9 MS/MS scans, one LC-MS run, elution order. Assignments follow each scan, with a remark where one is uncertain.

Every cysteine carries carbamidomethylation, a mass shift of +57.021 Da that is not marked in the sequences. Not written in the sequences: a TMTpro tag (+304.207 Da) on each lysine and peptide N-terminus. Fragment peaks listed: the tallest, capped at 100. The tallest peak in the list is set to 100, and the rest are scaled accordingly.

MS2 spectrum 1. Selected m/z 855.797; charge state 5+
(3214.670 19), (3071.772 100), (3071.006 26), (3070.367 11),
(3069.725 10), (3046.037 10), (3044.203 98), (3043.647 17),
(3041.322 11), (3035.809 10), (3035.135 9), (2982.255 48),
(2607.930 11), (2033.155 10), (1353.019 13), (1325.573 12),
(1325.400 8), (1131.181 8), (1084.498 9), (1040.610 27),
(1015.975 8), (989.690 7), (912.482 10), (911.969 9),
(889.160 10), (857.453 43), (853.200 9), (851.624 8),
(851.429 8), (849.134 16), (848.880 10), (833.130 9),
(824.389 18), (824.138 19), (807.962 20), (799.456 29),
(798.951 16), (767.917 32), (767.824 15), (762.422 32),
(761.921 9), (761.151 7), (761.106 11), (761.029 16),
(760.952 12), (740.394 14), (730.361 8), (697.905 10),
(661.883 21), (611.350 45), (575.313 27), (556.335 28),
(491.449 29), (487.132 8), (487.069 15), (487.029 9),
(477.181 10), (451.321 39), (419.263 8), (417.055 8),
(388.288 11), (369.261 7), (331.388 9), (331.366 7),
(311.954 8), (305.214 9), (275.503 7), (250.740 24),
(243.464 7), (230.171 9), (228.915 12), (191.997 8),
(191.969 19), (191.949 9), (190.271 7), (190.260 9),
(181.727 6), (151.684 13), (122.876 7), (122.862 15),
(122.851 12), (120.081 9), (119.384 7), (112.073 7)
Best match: KAESSPNAEPS(+79.97)DEGNSREHSAGSCTNFQ(+0.98)CK, probability 80%
Annotation: y1 451.321; y2 611.350; y3 740.394; b1 2+ 369.261; b5 2+ 556.335; b7 2+ 661.883; b9 2+ 761.921; b13 2+ 1015.975; imm(F) 120.081; intact tag 305.214

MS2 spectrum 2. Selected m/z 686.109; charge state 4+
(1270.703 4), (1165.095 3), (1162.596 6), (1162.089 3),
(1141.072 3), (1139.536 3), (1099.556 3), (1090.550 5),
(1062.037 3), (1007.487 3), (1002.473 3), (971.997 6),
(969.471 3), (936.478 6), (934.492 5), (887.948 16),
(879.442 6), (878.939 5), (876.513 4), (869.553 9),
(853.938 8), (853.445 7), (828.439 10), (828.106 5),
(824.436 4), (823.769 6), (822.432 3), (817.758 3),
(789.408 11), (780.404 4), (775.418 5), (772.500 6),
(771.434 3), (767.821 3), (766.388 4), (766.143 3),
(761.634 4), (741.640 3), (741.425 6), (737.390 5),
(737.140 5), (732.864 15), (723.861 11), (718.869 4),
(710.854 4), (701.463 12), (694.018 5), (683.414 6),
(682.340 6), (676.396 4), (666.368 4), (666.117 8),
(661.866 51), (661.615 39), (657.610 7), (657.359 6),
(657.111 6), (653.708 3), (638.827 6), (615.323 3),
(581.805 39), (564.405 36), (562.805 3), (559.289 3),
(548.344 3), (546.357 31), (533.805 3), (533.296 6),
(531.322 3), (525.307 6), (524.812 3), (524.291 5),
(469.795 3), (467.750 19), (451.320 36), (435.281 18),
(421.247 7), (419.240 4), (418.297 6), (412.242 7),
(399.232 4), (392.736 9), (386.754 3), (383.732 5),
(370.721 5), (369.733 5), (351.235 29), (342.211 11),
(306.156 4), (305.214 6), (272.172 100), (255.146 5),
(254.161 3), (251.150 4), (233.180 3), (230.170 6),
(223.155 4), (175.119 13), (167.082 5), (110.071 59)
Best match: SRPSSDLN(+0.98)NST(+79.97)LQSPAHLK, probability 90%
Modified residues: deamidation on N8 and phosphorylation on T11; Explained intensity: 50%; Source protein: Serine/threonine-protein kinase MARK1 (Mark1, Q8VHJ5); Location: 390-408
Annotation: y1 451.320; y2 564.405; y3 701.463; y3 2+ 351.235; y4 772.500; y4 2+ 386.754; y5 869.553; y5 2+ 435.281; b2 548.344; b6 934.492; b6 2+ 467.750; b7 2+ 524.291; b8 1162.596; b8 2+ 581.805; b9 2+ 638.827; b10 2+ 682.340; y6-H2O 2+ 469.795; y11-H3PO4 2+ 741.425; b2-NH3 531.322; b11-H3PO4 2+ 723.861; b12-H3PO4 2+ 780.404; b14-H3PO4 2+ 887.948; b15-H3PO4 2+ 936.478; b16-H3PO4 2+ 971.997; precursor-H3PO4 4+ 661.615; internal-HL-CO 223.155; internal-HL 251.150; internal-RP 254.161; internal-PAH 306.156; internal-PAHL 419.240; imm(H) 110.071; intact tag 305.214; precursor-H3PO4 4+ 13C 661.866

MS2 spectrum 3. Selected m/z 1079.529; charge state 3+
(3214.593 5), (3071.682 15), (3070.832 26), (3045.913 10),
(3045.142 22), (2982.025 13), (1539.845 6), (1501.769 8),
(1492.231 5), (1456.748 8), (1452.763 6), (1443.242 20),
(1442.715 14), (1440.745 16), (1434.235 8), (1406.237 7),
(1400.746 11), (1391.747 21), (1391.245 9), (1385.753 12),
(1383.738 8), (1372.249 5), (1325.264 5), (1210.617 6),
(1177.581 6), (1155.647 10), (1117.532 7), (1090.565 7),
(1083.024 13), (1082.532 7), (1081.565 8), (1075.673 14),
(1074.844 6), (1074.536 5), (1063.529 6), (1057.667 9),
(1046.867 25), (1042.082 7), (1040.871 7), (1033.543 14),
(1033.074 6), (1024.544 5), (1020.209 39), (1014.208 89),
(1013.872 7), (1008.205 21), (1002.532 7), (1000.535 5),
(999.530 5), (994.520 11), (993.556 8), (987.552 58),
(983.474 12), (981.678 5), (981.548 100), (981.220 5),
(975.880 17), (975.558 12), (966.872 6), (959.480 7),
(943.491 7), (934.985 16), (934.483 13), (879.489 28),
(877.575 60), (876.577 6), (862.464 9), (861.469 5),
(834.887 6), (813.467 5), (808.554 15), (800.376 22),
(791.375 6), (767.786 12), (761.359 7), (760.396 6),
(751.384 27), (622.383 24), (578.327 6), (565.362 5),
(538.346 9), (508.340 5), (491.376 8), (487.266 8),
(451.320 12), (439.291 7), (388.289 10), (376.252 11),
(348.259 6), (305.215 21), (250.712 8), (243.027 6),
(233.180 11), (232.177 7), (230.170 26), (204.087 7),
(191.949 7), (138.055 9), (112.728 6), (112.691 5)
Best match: AKS(+79.97)PTPSLS(+79.97)PARNS(+79.97)DQEGGGK, probability 98%
Modified residues: phosphorylation on S3, phosphorylation on S9 and phosphorylation on S14; Explained intensity: 31%; Source protein: Serine/arginine repetitive matrix protein 1 (Srrm1, Q52KI8); Location: 830-850
Annotation: y1 451.320; y2 508.340; y3 565.362; y4 622.383; y6 879.489; y7 994.520; y12 2+ 800.376; b1 376.252; b2 808.554; b3 975.558; y6-H2O 861.469; y6-NH3 862.464; y8-H3PO4 1063.529; y9-H3PO4 1177.581; y12-H3PO4 1501.769; y12-H3PO4 2+ 751.384; y12-H2O 2+ 791.375; y13-H3PO4 2+ 834.887; y16-H3PO4 2+ 983.474; y18-H3PO4 2+ 1082.532; b3-H3PO4 877.575; b3-H3PO4 2+ 439.291; b5-H3PO4 1075.673; b5-H2O 1155.647; b5-H3PO4 2+ 538.346; b5-H2O 2+ 578.327; b9-H3PO4 1539.845; a1 348.259; precursor-H3PO4 3+ 1046.867; intact tag 305.215; y18-H3PO4 2+ 13C 1083.024

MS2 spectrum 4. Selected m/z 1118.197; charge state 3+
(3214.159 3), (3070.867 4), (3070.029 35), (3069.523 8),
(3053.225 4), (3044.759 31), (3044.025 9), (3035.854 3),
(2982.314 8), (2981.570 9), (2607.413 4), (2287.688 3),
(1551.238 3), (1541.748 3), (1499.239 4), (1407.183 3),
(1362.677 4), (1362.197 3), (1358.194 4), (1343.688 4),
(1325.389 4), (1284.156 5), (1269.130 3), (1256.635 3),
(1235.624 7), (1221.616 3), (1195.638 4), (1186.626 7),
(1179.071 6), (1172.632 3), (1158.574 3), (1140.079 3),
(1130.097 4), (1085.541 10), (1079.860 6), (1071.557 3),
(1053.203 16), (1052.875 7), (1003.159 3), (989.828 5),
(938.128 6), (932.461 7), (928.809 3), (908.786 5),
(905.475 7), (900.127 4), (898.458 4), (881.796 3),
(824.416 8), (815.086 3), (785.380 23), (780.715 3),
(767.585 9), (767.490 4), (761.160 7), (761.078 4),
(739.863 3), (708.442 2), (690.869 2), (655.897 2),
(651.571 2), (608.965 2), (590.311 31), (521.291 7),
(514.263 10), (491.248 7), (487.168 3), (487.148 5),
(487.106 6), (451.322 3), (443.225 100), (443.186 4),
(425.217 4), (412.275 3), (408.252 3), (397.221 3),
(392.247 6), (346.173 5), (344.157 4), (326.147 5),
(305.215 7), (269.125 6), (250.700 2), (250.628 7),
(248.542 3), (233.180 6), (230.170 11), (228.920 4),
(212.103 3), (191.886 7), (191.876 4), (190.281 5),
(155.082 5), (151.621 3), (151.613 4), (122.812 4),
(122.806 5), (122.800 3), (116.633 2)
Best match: SES(+79.97)PTCKSCKS(+79.97)ELPSSAPGGGGV picked at isotope +1, probability 45% / SES(+79.97)PTCKS(+79.97)CKSELPSSAPGGGGV picked at isotope +1, probability 40%
Positional isomers that this scan does not fully resolve.
Source protein: FXYD domain-containing ion transport regulator 7 (Fxyd7, P59648); Location: 58-80
Annotation, assuming the first: y5 346.173; y6 443.225; y7 514.263; y10 785.380; y11 898.458; b1 392.247; b2 521.291; b7 2+ 739.863; b3-H3PO4 590.311; internal-PGG 212.103; internal-PGGG 269.125; internal-PGGGG 326.147; intact tag 305.215

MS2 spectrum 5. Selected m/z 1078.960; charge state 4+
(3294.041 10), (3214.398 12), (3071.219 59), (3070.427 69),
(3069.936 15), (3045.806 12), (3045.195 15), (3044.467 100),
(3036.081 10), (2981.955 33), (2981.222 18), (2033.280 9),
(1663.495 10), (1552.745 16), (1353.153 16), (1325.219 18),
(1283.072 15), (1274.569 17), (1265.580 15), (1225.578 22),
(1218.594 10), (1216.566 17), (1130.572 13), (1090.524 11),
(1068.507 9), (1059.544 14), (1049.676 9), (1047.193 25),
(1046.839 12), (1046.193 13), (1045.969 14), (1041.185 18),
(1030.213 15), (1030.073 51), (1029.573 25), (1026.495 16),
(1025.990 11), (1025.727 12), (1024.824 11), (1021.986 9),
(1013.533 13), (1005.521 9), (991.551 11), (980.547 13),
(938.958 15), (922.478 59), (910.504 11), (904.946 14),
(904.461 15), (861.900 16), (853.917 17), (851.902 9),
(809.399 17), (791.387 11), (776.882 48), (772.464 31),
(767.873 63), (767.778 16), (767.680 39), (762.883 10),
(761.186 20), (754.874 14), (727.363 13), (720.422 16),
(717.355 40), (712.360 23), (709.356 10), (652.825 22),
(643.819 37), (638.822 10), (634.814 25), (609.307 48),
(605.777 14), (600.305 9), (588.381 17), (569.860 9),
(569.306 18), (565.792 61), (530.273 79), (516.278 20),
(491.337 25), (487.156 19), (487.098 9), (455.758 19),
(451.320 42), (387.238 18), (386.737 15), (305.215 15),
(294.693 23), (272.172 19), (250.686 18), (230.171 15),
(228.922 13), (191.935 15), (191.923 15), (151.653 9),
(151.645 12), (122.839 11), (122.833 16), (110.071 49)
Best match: GEGSSSLHASSFTPGTSPTSVSS(+79.97)LDEDS(+79.97)DSS(+79.97)PSHK, probability 30% / GEGSSSLHASSFTPGTS(+79.97)PTSVSSLDEDS(+79.97)DS(+79.97)SPSHK, probability 30% / GEGSSSLHASSFTPGTSPTSVS(+79.97)SLDEDS(+79.97)DS(+79.97)SPSHK, probability 10% / GEGSSSLHASSFTPGTSPTSVSS(+79.97)LDEDS(+79.97)DS(+79.97)SPSHK, probability 10%
Positional isomers that this scan does not fully resolve.
Annotation, assuming the first: y1 451.320; y2 588.381; y2 2+ 294.693; y4 772.464; y4 2+ 386.737; y6 1026.495; b6 809.399; b7 922.478; b8 1059.544; b8 2+ 530.273; b9 1130.572; b9 2+ 565.792; b10 2+ 609.307; b11 2+ 652.825; b13 1552.745; b13 2+ 776.882; b15 2+ 853.917; b20 2+ 1090.524; y8-H3PO4 2+ 605.777; b6-H2O 791.387; b7-H2O 904.461; b10-H2O 2+ 600.305; b11-H2O 2+ 643.819; b12-H2O 2+ 717.355; b13-H2O 2+ 767.873; b17-H2O 2+ 938.958; imm(H) 110.071; intact tag 305.215

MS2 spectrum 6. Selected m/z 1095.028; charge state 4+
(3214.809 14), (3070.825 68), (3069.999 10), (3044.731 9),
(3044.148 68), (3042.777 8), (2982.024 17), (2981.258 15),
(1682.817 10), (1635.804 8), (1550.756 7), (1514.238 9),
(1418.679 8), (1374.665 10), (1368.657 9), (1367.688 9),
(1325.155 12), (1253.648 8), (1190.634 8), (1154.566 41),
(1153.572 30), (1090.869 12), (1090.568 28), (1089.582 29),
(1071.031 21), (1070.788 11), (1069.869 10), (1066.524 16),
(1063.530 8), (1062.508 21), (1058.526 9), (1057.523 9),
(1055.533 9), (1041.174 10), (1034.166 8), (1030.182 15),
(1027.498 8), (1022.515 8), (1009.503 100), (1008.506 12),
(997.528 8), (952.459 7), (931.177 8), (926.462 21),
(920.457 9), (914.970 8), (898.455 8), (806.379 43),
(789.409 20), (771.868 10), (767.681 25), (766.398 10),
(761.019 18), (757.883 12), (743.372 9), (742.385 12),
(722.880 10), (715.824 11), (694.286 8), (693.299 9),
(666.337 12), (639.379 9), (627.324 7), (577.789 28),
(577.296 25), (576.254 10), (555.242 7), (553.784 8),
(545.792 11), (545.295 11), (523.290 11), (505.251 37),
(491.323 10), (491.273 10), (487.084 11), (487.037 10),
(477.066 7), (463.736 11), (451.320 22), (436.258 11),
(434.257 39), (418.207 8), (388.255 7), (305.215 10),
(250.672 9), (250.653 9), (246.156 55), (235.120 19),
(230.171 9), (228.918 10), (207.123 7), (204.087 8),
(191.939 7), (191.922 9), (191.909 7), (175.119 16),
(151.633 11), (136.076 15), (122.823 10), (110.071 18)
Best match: EPSGNHT(+79.97)PPQLSPSLSQSTYTTGGSLDVPHIIM(+15.99)QGDAR picked at isotope +1, probability 85%
Modified residues: phosphorylation on T7 and oxidation on M33; Explained intensity: 44%; Source protein: Ankyrin repeat and sterile alpha motif domain-containing protein 1B (Anks1b, Q8BIZ1); Location: 962-999
Annotation: y1 175.119; y2 246.156; y4 418.207; y6 693.299; y7 806.379; y10 1153.572; y10 2+ 577.296; y12 1367.688; b1 434.257; b5 789.409; b6 926.462; b6 2+ 463.736; b11 2+ 771.868; y7-CH4SO 742.385; y10-CH4SO 1089.582; y10-CH4SO 2+ 545.295; y14-NH3 1550.756; b7-H3PO4 1009.503; b7-H3PO4 2+ 505.251; b8-H3PO4 2+ 553.784; b10-H3PO4 2+ 666.337; b11-H3PO4 2+ 722.880; b12-H3PO4 2+ 766.398; b15-H3PO4 2+ 914.970; b17-H3PO4 2+ 1022.515; b17-H2O 2+ 1062.508; internal-PPQL 436.258; internal-PPQLS 523.290; imm(H) 110.071; imm(Y) 136.076; intact tag 305.215; y10-CH4SO 2+ 13C 545.792; y10 13C 1154.566

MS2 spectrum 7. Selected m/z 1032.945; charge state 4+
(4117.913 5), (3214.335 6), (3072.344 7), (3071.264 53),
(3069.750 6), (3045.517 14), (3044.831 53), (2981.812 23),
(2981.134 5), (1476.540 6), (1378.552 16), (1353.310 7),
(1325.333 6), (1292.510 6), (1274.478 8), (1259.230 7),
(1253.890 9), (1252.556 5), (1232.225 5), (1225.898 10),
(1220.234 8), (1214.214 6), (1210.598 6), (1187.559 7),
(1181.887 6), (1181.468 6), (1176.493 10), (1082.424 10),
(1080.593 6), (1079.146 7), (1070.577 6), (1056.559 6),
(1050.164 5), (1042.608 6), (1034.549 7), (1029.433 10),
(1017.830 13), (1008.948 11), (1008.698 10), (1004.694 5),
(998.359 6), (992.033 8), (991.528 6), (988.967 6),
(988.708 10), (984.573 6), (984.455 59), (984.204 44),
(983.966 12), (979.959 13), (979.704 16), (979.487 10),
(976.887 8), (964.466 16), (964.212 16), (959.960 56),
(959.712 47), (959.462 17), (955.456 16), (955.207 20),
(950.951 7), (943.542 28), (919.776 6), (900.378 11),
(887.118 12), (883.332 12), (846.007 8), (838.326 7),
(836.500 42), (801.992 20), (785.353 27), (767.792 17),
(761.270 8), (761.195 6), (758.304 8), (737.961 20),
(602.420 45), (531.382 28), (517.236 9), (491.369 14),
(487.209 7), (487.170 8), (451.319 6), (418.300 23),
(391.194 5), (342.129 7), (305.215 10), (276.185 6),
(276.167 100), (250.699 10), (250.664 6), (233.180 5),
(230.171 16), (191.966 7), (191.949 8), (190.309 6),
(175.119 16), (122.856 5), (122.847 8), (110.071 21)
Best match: LLAPEDVKQS(+79.97)PDEFCHSDFEDAS(+79.97)QGS(+79.97)DTR, probability 99%
Modified residues: phosphorylation on S10, phosphorylation on S23 and phosphorylation on S26; Explained intensity: 31%; Source protein: BTB/POZ domain-containing protein KCTD16 (Kctd16, Q5DTY9); Location: 121-149
Annotation: y1 175.119; y2 276.167; y3 391.194; b1 418.300; b2 531.382; b3 602.420; b6 943.542; b7 1042.608; b8 2+ 737.961; b9 2+ 801.992; b12 2+ 991.528; b18 3+ 919.776; b21 3+ 1050.164; y5-H3PO4 517.236; y8-H3PO4 883.332; y9-H3PO4 998.359; y11-H3PO4 1274.478; y13-H3PO4 1476.540; b10-H3PO4 2+ 836.500; b14-H3PO4 2+ 1080.593; internal-PED 342.129; imm(H) 110.071; intact tag 305.215; b12 2+ 13C 992.033

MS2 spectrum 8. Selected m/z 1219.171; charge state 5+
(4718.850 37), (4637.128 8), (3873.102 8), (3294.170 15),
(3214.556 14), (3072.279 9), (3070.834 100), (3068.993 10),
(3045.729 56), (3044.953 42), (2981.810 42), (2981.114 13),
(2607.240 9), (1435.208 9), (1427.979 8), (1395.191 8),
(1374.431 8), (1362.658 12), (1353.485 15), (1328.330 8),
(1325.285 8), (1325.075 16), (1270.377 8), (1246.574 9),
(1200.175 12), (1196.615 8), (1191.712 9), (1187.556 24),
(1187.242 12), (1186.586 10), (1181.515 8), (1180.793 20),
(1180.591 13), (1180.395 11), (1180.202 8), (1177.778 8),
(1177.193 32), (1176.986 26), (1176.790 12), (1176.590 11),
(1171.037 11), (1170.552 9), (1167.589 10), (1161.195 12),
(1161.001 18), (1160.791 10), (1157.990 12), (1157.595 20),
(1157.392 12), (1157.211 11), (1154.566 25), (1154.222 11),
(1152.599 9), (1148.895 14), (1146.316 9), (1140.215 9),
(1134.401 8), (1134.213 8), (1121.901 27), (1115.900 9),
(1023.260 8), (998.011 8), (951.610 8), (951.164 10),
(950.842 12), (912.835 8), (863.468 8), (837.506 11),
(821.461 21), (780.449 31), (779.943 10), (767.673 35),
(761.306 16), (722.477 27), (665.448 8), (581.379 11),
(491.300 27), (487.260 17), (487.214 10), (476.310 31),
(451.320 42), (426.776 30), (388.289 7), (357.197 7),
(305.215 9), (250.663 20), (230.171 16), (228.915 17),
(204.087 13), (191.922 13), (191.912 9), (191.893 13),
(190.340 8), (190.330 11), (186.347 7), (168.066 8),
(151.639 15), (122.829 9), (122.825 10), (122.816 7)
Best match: KDVPLGPEDPKEEDGS(+79.97)FDYS(+79.97)DEDNKPLQGS(+79.97)QTS(+79.97)LDGTIK, probability 10% / KDVPLGPEDPKEEDGSFDYS(+79.97)DEDNKPLQGS(+79.97)QT(+79.97)S(+79.97)LDGTIK, probability 5% / KDVPLGPEDPKEEDGS(+79.97)FDYS(+79.97)DEDNKPLQGSQT(+79.97)S(+79.97)LDGTIK, probability 5% / KDVPLGPEDPKEEDGS(+79.97)FDYSDEDNKPLQGS(+79.97)QT(+79.97)S(+79.97)LDGTIK, probability 5%
Positional isomers that this scan does not fully resolve.
Annotation, assuming the first: y1 451.320; y3 665.448; y4 722.477; y5 837.506; b2 2+ 426.776; b3 951.610; b3 2+ 476.310; b5 2+ 581.379; b9 2+ 780.449; b14 3+ 821.461; intact tag 305.215

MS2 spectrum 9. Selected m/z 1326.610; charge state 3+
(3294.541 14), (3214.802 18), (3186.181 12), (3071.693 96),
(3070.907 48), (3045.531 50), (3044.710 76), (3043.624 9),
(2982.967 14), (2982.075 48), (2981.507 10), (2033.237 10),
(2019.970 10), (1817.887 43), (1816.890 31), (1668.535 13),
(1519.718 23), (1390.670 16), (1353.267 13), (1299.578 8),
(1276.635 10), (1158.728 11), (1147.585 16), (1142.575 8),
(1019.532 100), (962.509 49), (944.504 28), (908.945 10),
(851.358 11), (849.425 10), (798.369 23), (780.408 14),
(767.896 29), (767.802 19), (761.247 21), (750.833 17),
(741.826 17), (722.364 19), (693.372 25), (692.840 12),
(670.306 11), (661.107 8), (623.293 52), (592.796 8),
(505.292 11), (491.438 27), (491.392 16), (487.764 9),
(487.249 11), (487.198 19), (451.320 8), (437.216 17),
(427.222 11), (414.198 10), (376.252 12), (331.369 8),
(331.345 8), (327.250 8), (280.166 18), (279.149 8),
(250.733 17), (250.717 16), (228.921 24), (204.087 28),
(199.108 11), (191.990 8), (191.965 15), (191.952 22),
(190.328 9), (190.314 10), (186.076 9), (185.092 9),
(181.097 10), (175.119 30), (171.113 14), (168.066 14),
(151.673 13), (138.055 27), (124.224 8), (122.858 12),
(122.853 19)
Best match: AESTSS(+79.97)ISSTNSLSAATT(+79.97)PTVENEQPSLVWFDR picked at isotope +1, probability 15% / AESTSS(+79.97)ISS(+79.97)TNSLSAATTPTVENEQPSLVWFDR picked at isotope +1, probability 10% / AESTSS(+79.97)ISSTNS(+79.97)LSAATTPTVENEQPSLVWFDR picked at isotope +1, probability 10% / AESTSS(+79.97)IS(+79.97)STNSLSAATTPTVENEQPSLVWFDR picked at isotope +1, probability 10%
Positional isomers that this scan does not fully resolve.
Annotation, assuming the first: y1 175.119; y3 437.216; y4 623.293; y5 722.364; y8 1019.532; y9 1147.585; y10 1276.635; y11 1390.670; y12 1519.718; y15 1816.890; y15 2+ 908.945; b1 376.252; b2 505.292; b4 693.372; b5 780.408; b6-H3PO4 849.425; b7-H3PO4 962.509; internal-PTVE 427.222; internal-PTVENE 670.306; y15 13C 1817.887

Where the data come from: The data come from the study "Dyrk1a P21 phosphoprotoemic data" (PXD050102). Sampled organism(s): Mus musculus. Sample details: material: whole brain; time: postnatal day 21; extract: phosphopeptide immunoaffinity enrichment. Digestion was done with trypsin. Fragment spectra were generated by HCD and measured on Orbitrap Fusion.